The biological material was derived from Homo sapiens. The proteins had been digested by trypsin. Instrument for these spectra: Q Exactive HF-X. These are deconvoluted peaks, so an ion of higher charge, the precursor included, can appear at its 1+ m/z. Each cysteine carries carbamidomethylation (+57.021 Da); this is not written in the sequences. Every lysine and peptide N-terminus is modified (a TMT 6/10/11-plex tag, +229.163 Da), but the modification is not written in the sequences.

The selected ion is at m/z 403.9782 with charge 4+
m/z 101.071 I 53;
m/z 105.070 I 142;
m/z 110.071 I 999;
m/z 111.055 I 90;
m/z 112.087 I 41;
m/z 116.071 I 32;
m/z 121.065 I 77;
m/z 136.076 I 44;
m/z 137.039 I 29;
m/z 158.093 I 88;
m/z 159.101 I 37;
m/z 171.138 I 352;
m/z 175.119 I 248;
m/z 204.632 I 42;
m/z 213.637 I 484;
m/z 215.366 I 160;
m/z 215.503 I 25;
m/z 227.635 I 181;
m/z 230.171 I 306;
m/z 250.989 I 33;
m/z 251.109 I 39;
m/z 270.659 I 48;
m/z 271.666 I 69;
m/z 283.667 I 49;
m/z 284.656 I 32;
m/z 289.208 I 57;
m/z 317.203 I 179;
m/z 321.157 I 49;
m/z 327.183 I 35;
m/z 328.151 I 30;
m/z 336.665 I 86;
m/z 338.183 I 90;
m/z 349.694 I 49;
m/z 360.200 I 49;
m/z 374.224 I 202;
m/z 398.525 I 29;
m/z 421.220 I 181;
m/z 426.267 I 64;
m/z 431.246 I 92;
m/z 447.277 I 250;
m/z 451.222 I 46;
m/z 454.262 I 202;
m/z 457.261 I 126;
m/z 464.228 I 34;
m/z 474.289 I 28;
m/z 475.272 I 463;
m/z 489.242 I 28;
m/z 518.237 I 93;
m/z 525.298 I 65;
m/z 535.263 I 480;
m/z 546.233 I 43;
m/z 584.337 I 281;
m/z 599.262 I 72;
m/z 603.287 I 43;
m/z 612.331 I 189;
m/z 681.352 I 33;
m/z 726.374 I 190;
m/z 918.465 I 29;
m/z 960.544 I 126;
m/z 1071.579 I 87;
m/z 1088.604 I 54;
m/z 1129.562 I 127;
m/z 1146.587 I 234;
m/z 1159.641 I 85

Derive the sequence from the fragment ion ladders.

Precursor (4+) at m/z 403.9782: neutral mass 1611.884 Da.

y ladder, read from the C-terminal end, beginning with water plus a proton (19.018):
y1 175.119: +156.101 = R
y3 360.200: +185.081 = a mass that would fit A + N, or G + Q
y4 489.242: +129.042 = E
y5 603.287: +114.045 = N
y6 960.544: +357.257 = K(+229.16)
y7 1088.604: +128.060 = Q
y8 1159.641: +71.037 = A
From: last y ion; to: whole peptide (MH+); difference: 453.25 = a mass that would fit H + S, after taking off the terminal +229.16

b ladder, starting at 1.007 for a proton, read from the N-terminus:
b1 317.203: +316.196 = S with the terminal +229.16
b2 454.262: +137.059 = H
b3 525.298: +71.036 = A

Combined: SHAQKNE(185.081 Da)R. These steps give only the mass of each gap.

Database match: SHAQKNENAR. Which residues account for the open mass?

NA accounts for the 185.081 gap (calc. 185.080).
Total: 1611.885 Da calculated, 1611.884 Da from the precursor.

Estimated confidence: high, 99%
Assignments: Imm-Q = 101.071; Imm-H = 110.071; Imm-R-NH3 = 112.087; y(1)-NH3 = 158.093; y(1) = 175.119; b(2)^2 = 227.635; cleaved tag = 230.171; a(1) = 289.208; b(1) = 317.203; b(4)^2 = 327.183; y(3) = 360.200; a(2) = 426.267; b(2) = 454.262; y(4) = 489.242; b(3) = 525.298; y(5) = 603.287; y(6) = 960.544; y(7)-NH3 = 1071.579; y(7) = 1088.604; y(8) = 1159.641